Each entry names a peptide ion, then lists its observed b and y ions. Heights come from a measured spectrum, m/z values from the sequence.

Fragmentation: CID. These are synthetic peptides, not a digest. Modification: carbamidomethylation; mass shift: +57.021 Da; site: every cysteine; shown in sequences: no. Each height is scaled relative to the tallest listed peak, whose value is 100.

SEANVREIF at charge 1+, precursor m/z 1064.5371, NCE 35
402.16	2	b4+
501.23	5	b5+
564.31	2	y4+
657.33	19	b6+
663.38	5	y5+
777.43	3	y6+
786.37	31	b7+
848.46	100	y7+
899.46	24	b8+
977.51	2	y8+

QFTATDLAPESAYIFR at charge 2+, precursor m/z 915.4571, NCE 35
322.19	2	y2+
435.27	3	y3+
598.33	5	y4+
664.29	3	b6+
669.37	2	y5+
756.40	3	y6+
777.38	9	b7+
848.41	23	b8+
885.45	2	y7+
982.50	100	y8+
1053.54	37	y9+
1166.62	9	y10+
1232.58	2	b12+
1281.65	8	y11+
1382.70	6	y12+
1395.64	1	b13+
1453.73	3	y13+
1508.73	2	b14+
1554.78	3	y14+

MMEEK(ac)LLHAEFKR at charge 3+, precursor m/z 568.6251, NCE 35
263.09	5	b2+
325.68	1	y5++
392.13	2	b3+
394.21	3	y6++
450.28	3	y3+
507.30	3	y8++
521.17	1	b4+
563.28	2	b9++
592.35	5	y9++
650.36	2	y5+
656.87	7	y10++
721.39	100	y11++
786.91	18	y12++
787.42	25	y6+

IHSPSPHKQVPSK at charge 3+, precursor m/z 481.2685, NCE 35
166.10	3	y3++
234.14	6	y2+
251.15	20	b2+
331.20	3	y3+
338.18	4	b3+
343.71	1	y6++
412.24	1	y7++
442.74	1	b8++
460.77	2	y8++
504.29	2	y9++
552.81	9	y10++
556.30	2	b10++
558.32	2	y5+
596.33	100	y11++
648.35	3	b12++
664.86	4	y12++
686.42	3	y6+

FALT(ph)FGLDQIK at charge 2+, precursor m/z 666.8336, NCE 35
219.11	12	b2+
260.20	10	y2+
308.69	4	y5++
332.20	26	b3+
337.20	5	y6++
388.26	22	y3+
410.73	8	y7++
501.24	19	y8++
503.28	56	y4+
513.21	14	b4+
557.78	54	y9++
616.37	32	y5+
673.39	100	y6+
717.30	3	b6+
820.46	66	y7+
830.38	5	b7+
945.41	14	b8+
1001.47	41	y8+
1073.47	8	b9+
1114.55	26	y9+
1185.59	18	y10+
1186.55	17	b10+

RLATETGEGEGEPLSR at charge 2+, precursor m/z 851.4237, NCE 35
270.19	1	b2+
341.23	1	b3+
442.28	3	b4+
472.29	70	y4+
571.32	19	b5+
601.33	3	y5+
658.35	46	y6+
672.37	4	b6+
681.31	1	y13++
720.85	1	b14++
729.39	5	b7+
764.37	1	b15++
787.39	12	y7+
844.42	31	y8+
858.43	25	b8+
915.45	4	b9+
973.46	2	y9+
1030.48	6	y10+
1044.50	43	b10+
1101.52	7	b11+
1131.53	31	y11+
1230.56	100	b12+
1260.57	3	y12+
1361.62	6	y13+
1432.66	6	y14+
1440.70	6	b14+
1527.73	7	b15+
1545.74	10	y15+

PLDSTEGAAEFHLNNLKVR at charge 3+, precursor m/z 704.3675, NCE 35
211.14	1	b2+
326.17	5	b3+
402.28	2	y3+
413.20	2	b4+
428.77	1	y7++
497.30	3	y8++
515.37	1	y4+
570.84	11	y9++
628.28	8	b12++
629.41	5	y5+
635.36	3	y10++
643.29	4	b6+
670.88	8	y11++
684.83	5	b13++
734.90	24	y13++
743.45	7	y6+
771.35	2	b8+
798.87	2	b15++
799.43	17	y14++
842.39	2	b9+
849.95	15	y15++
855.41	2	b16++
856.54	5	y7+
893.47	24	y16++
919.46	1	b17++
950.98	100	y17++
968.99	3	b18++
971.43	3	b10+
993.60	3	y8+
1007.52	20	y18++
1140.66	2	y9+

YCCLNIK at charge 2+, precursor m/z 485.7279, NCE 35
147.11	2	y1+
260.20	3	y2+
324.10	28	b2+
374.24	7	y3+
404.20	17	y6++
597.22	2	b4+
647.35	100	y5+
711.26	2	b5+
807.39	19	y6+
824.34	4	b6+

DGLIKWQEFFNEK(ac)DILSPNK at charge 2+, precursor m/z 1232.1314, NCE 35
358.21	8	y3+
399.22	3	b4+
445.24	21	y4+
527.32	3	b5+
558.32	11	y5+
671.41	19	y6+
713.40	18	b6+
786.44	12	y7+
841.46	13	b7+
875.94	1	y14++
896.93	1	b14++
953.47	4	b15++
956.54	20	y8+
968.98	2	y15++
970.50	17	b8+
1033.02	57	y16++
1053.53	3	b17++
1085.58	15	y9+
1089.57	21	y17++
1102.06	3	b18++
1117.57	13	b9+
1146.11	5	y18++
1159.08	2	b19++
1174.62	100	y19++
1199.63	52	y10+
1264.64	13	b10+
1346.70	39	y11+
1378.68	8	b11+
1493.76	53	y12+
1507.72	11	b12+
1622.81	44	y13+
1677.83	12	b13+
1750.86	36	y14+
1792.85	23	b14+
1905.94	12	b15+
1936.94	65	y15+

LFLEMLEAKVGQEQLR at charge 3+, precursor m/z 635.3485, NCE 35
261.16	9	b2+
374.24	3	b3+
416.26	1	y3+
479.28	3	y8++
503.29	3	b4+
514.80	10	y9++
538.30	1	b9++
545.30	2	y4+
579.32	12	y10++
587.83	1	b10++
616.34	2	b11++
673.36	1	y5+
701.38	18	y12++
730.38	6	y6+
747.41	3	b6+
765.90	30	y13++
822.44	100	y14++
829.45	3	y7+
876.45	2	b7+
895.98	8	y15++
947.49	2	b8+

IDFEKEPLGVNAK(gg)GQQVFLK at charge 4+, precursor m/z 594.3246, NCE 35
229.12	6	b2+
407.27	2	y3+
430.21	4	b7++
468.26	2	y12+++
486.76	5	b8++
505.23	1	b4+
506.33	2	y4+
519.28	1	b13+++
531.31	3	y8++
538.31	11	y14+++
564.80	2	b10++
566.83	4	y9++
580.97	1	b15+++
623.85	18	y10++
634.39	3	y5+
657.34	1	b12++
667.04	6	y17+++
673.38	3	y11++
701.89	17	y12++
716.06	100	y18+++
754.40	19	y19+++
758.44	2	y13++
762.45	3	y6+
778.41	1	b13++
806.96	2	y14++
819.47	4	y7+
859.42	1	b7+
935.53	1	y16++
972.50	1	b8+

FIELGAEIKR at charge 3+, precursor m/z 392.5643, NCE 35
261.16	12	b2+
337.20	5	y6++
458.27	100	y8++
514.81	12	y9++
673.40	1	y6+

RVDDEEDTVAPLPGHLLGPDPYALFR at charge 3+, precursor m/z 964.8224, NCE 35
371.20	5	b3+
435.27	1	y3+
486.23	12	b4+
489.76	1	y8++
506.31	2	y4+
518.27	8	y9++
530.23	1	b9++
615.27	5	b5+
670.82	1	b12++
699.88	7	y12++
728.39	3	y13++
744.32	4	b6+
766.42	100	y6+
776.92	27	y14++
816.39	47	b15++
833.46	1	y15++
859.34	30	b7+
872.93	62	b16++
881.45	2	y7+
881.99	23	y16++
917.50	7	y17++
929.47	62	b17++
957.98	1	b18++
978.50	25	y8+
1017.56	21	y19++
1035.53	65	y9+
1059.46	19	b9+
1064.02	76	b20++
1075.08	1	y20++
1112.55	3	b21++
1130.50	42	b10+
1139.60	2	y21++
1148.61	47	y10+
1194.08	2	b22++
1204.12	16	y22++
1227.55	2	b11+
1229.60	5	b23++
1261.69	25	y11+
1286.14	6	b24++
1319.15	1	y24++
1340.63	55	b12+
1359.67	3	b25++
1398.75	3	y12+
1455.77	2	y13+
1494.71	5	b14+
1552.83	11	y14+
1631.77	1	b15+
1762.96	4	y16+